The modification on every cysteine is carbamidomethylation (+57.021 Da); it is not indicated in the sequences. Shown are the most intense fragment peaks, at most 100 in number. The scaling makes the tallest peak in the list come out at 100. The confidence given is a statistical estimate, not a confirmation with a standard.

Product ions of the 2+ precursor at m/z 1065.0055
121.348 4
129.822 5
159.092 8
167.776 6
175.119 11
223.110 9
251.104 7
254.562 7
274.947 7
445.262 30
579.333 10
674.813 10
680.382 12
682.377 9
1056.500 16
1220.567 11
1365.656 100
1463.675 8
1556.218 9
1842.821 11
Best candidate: SYVWLDQYEISQGDNRR
Confidence: 90%
Alternative assignments: none in contention
Modifications: none | Molecular formula: C93H137N27O31 | Precursor mass error: -0.4 ppm | Intensity explained: 72% | Bond coverage: 4 of 16 | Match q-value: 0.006 | Measured neutral mass: 2127.996 Da | Residues whose order the peaks leave open: S1-Y2, V3-D6, Q7-D14, N15-R16
Peaks accounted for:
175.119 y1
445.262 y3
1365.656 y11
251.104 b2
1220.567 y10-NH3
674.813 y11-NH3^2
1463.675 y12-NH3
223.110 a2
1056.500 precursor-NH3^2
159.092 immonium W

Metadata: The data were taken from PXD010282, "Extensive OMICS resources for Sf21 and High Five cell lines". The study covers Spodoptera frugiperda and Trichoplusia ni. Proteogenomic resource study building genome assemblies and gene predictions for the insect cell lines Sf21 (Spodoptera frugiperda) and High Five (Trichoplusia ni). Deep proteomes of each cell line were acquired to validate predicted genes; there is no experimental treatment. Sample conditions: strain: High Five; material: cells; extract: tryptic peptides, high pH reversed-phase prefractionated; method: MaxQuant Andromeda peak list, HCD FTMS. Protease: trypsin. Note that fragments of known charge are reported as if singly charged.